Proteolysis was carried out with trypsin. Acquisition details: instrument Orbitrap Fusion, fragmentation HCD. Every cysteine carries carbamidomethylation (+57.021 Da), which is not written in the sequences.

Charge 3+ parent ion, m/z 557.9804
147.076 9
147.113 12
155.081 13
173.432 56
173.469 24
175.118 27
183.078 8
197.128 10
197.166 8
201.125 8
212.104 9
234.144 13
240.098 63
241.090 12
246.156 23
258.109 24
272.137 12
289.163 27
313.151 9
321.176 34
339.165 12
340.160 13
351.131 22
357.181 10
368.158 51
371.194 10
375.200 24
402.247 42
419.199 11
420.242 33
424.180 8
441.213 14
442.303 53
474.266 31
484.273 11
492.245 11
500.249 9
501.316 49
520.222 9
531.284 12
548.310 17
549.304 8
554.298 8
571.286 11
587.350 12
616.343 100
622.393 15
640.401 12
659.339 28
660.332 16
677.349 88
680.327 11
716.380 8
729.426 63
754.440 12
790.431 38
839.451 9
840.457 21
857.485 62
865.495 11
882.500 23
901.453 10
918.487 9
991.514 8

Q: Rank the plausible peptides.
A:
1. KTVLPTNQIEQVSSK (99%)

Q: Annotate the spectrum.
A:
y1 147.11
y2 234.14
y3 321.18
y4 420.24
y5 548.31
y6 677.35
y7 790.43
y8 918.49
b4 442.30
b6 640.40
b7 754.44
b8 882.50
y5-NH3 531.28
y6-H2O 659.34
y8-NH3 901.45
b6-H2O 622.39
b10-NH3++ 554.30
PTN internal 313.15
QIE internal 371.19
Likely co-fragmented peptide: EQQLDVINR [z=2] - y1 175.12, b2 258.11, y2 289.16, y3 402.25, y4 501.32, y5 616.34, y6 729.43, y7 857.49